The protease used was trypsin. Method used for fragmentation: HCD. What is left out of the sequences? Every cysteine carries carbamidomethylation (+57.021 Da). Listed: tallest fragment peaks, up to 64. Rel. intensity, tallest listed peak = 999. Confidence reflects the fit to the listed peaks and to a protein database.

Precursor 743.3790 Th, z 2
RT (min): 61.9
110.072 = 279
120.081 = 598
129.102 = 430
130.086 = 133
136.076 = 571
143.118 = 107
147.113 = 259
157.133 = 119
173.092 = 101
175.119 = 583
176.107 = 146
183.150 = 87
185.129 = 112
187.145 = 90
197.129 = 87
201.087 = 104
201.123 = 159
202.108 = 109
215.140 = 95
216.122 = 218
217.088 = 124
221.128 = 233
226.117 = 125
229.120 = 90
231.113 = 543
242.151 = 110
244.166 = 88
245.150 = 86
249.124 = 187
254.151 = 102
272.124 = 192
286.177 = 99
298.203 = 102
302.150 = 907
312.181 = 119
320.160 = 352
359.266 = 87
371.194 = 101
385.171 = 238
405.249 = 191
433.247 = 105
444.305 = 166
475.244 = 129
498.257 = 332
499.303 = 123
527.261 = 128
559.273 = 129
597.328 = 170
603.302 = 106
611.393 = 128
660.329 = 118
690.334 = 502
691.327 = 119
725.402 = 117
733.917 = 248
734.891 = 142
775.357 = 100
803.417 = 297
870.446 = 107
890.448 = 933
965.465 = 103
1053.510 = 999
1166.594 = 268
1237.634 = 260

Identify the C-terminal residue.
R, that is, arginine.

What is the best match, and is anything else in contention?
FTALYSLSQYHR
Estimated confidence: 99%

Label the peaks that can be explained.
mz,ion
1053.51,y8
890.45,y7
302.15,b3-H2O
120.08,Imm-F
175.12,y1
136.08,Imm-Y
231.11,b2-H2O
690.33,y5
320.16,b3
803.42,y6
110.07,Imm-H
1166.59,y9
1237.63,y10
221.13,a2
405.25,a4
249.12,b2
201.12,internal SL
475.24,y3
527.26,y8++
312.18,y2
157.13,internal AL-CO
185.13,internal AL
603.30,y4
433.25,b4
173.09,internal TA
286.18,internal TAL

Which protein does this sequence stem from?
Rho GTPase-activating protein 5 (Arhgap5, P97393), residues 915 to 926.

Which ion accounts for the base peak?
Identity of m/z 1053.510: y8 - the last 8 residues (YSLSQYHR), charge 1+.